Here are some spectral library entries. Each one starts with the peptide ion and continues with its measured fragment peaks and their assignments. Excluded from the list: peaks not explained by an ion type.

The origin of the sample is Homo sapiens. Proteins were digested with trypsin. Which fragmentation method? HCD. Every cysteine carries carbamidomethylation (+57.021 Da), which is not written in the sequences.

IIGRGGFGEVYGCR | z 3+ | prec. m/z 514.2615
102.056 -> 19.58 "imm(E)"
112.088 -> 13.39 "imm(R-NH3)"
120.081 -> 63.43 "imm(F)"
133.043 -> 8.61 "imm(C(cam))"
136.076 -> 100.00 "imm(Y)"
158.092 -> 14.84 "y1-NH3+"
175.119 -> 54.00 "y1+"
187.071 -> 8.34 "internal GE"
199.181 -> 37.45 "a2+"
218.060 -> 7.43 "internal GC"
227.175 -> 4.10 "b2+"
318.123 -> 11.12 "y2-NH3+"
375.146 -> 11.35 "y3-NH3+"
392.171 -> 44.56 "y3+"
538.205 -> 8.36 "y4-NH3+"
555.235 -> 78.32 "y4+"
654.303 -> 24.83 "y5+"
657.805 -> 32.40 "y12++"
714.346 -> 32.13 "y13++"
730.434 -> 10.10 "a8+"
758.430 -> 16.86 "b8+"
840.362 -> 8.78 "y7+"
859.480 -> 34.64 "a9+"
887.475 -> 41.60 "b9+"
1101.472 -> 8.10 "y10+"
Confidence: very strong